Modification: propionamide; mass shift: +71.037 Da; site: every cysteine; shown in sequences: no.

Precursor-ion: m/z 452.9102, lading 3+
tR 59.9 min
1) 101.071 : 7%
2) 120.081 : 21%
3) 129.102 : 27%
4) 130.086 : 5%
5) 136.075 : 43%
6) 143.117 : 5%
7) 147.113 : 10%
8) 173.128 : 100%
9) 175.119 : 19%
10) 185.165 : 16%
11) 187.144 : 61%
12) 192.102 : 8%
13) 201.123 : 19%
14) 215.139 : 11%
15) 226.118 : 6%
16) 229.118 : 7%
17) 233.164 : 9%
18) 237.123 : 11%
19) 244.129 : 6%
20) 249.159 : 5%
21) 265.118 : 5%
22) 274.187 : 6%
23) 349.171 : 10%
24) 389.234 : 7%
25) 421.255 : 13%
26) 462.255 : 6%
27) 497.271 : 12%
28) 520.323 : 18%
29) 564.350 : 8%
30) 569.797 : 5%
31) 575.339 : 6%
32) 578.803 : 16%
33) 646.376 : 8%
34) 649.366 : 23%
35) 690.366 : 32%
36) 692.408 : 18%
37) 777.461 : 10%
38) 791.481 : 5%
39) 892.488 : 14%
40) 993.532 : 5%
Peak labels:
y1 175.119
y2 274.187
y3 421.255
y4 520.323
y5 649.366
y6 777.461
y6 2+ 389.234
y7 892.488
y8 993.532
y8 2+ 497.271
y9 2+ 578.803
b2 201.123
y9-H2O 2+ 569.797
a2 173.128
internal EV 229.118
internal YT-CO 237.123
internal DK 244.129
internal YT 265.118
F immonium 120.081
Y immonium 136.075
Assignment: SLYTDKEVFVR
Posterior probability: 0.99
Mods: none; Elemental formula: C62H97N15O19; Precursor error: +0.2 ppm; Cleavages seen: 9 of 10; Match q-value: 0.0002; Source protein: Histidine kinase/HSP90-like ATPase domain-containing protein (PANT1444_LOCUS3970, A0A7S0E610); Location: 91-101; Precursor neutral mass: 1355.709 Da; Order not shown by the fragments: S1-L2

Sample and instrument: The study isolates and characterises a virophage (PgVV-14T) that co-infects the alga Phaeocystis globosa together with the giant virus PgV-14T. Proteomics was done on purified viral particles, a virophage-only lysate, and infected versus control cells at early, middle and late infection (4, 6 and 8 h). Sample details: method: Q Exactive HF. Peptides were produced with trypsin as the protease. Spectra were acquired by HCD fragmentation.